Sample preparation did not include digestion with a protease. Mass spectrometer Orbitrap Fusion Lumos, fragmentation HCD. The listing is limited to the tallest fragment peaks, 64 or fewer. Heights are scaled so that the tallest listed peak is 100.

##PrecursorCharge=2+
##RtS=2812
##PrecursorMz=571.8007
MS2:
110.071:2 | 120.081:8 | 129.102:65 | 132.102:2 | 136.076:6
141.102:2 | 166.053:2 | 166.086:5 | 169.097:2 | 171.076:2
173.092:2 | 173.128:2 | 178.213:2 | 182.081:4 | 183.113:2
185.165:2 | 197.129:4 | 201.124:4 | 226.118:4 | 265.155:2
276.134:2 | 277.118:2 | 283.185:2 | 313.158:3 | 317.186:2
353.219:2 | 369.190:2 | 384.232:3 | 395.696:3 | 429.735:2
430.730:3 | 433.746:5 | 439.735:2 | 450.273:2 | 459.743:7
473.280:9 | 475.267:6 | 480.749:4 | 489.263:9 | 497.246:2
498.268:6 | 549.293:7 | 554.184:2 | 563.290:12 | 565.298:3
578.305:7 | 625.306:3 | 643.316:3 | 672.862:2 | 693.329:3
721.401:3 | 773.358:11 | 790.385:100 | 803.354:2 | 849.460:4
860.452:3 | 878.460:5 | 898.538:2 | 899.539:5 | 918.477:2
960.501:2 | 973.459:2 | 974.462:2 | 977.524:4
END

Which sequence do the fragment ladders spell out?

Charge 2+ and m/z 571.8007 put the neutral mass of the precursor at 1141.587 Da.

With water plus a proton (19.018) as the starting point, the y ladder from the C-terminus reads:
y1 166.086: +147.068 = F
y 578.305: +412.219 = a gap, not read here
y 693.329: +115.024 = D
y 790.385: +97.056 = P
y 918.477: +128.092 = K
The last y ion falls 224.12 short of MH+, which corresponds to a gap, not read here

b ions, from the N-terminus, starting at a proton (1.007):
b 353.219: +352.212 = a gap, not read here
b 450.273: +97.054 = P
b 565.298: +115.025 = D
b 721.401: +156.103 = R
b 849.460: +128.059 = Q
b 977.524: +128.064 = Q
Remainder from the last b ion to MH+ minus water: 147.06 = F

These singly charged ions give only part of the sequence: {224.12}KPDRQQF.

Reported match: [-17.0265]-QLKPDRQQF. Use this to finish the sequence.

The gap of 224.12 is [-17.0265]-QL, calculated 224.116.
Its calculated mass is 1141.588 Da, and the precursor gives 1141.587.

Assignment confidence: 99%
Explained peaks:
120.081,imm(F)
166.086,y1
197.129,a2
276.134,y2-H2O
277.118,y2-NH3
353.219,b3
369.190,PDR internal
395.696,y6 2+
450.273,b4
459.743,y7 2+
480.749,b8-NH3 2+
489.263,b8 2+
497.246,PDRQ internal
563.290,precursor-NH3 2+
565.298,b5
578.305,y4
625.306,PDRQQ internal
693.329,y5
721.401,b6
773.358,y6-NH3
790.385,y6
849.460,b7
918.477,y7
977.524,b8